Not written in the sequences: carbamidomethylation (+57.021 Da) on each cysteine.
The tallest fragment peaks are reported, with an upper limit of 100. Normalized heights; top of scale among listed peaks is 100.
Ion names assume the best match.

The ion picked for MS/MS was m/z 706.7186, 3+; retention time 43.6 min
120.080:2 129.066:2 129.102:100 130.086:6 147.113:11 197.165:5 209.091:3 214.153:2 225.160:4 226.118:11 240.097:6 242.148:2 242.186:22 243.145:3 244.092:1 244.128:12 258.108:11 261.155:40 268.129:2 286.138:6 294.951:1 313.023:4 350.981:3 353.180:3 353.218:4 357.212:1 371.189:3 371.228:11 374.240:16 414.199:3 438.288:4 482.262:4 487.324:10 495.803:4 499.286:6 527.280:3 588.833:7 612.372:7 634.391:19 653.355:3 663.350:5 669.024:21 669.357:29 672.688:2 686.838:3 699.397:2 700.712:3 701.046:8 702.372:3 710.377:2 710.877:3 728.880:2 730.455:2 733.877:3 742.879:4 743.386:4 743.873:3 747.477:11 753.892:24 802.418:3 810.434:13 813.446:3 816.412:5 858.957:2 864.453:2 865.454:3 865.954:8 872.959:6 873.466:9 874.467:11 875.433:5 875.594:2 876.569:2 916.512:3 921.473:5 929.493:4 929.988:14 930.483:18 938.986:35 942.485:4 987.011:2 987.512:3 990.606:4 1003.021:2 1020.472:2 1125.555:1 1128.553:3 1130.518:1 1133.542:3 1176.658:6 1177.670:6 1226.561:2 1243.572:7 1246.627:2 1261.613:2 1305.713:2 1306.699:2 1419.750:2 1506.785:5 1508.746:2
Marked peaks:
ion	m/z
y1 +K	147.113
y2 +N	261.155
y3 +I	374.240
y4 +L	487.324
y5 +F	634.391
y6 +I	747.477
y7^2 +K	438.288
y8 +D	990.606
y8^2	495.803
y10 +GE	1176.658
y10^2	588.833
y11 +E	1305.713
y11^2	653.355
y12 +N	1419.750
y12^2	710.377
y13 +S	1506.785
y13^2	753.892
y14^2 +I	810.434
y15^2 +Q	874.467
y16^2 +E	938.986
y17^3 +K	669.024
b2 +LK	242.186
b3 +E	371.228
b4 +Q	499.286
b5 +I	612.372
b6 +S	699.397
b7 +N	813.446
b8 +E	942.485
b10 +GE	1128.553
b11 +D	1243.572
b13^2 +KI	742.879
b14^2 +F	816.412
b15^2 +L	872.959
b16^2 +I	929.493
y1-H2O	129.102
y1-NH3	130.086
y2-H2O	243.145
y2-NH3	244.128
y3-NH3	357.212
y6-NH3	730.455
y15-H2O^2	865.454
y15-NH3^2	865.954
y16-H2O^2	929.988
b2-NH3	225.160
b3-H2O	353.218
b4-NH3	482.262
b11-NH3	1226.561
b13-H2O^2	733.877
b15-NH3^2	864.453
p-H2O^3	700.712
p-NH3^3	701.046
internal-QI-CO	214.153
internal-EQ-H2O	240.097
internal-QI	242.148
internal-NE	244.092
internal-EQ	258.108
internal-EQI-H2O	353.180
internal-EQI	371.189
imm(F)	120.080
y17^3 13C	669.357
y12^2 13C	710.877
b13^2 13C	743.386
b15^2 13C	873.466
y16-H2O^2 13C	930.483
y10 13C	1177.670
Peptide candidates:
- LKEQISNEGEDKIFLINK | 0.99
Modified residues: none | Calculated mass: 2117.1368 Da | Error: -1.4 ppm | Protein: Transmembrane channel-like protein 6 (TMC6, Q7Z403) | Organism: Homo sapiens | Precursor neutral mass: 2117.134 Da | Order not fixed by the main ion series: G9-E10

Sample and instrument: The sample is from Homo sapiens. Fragmentation: HCD.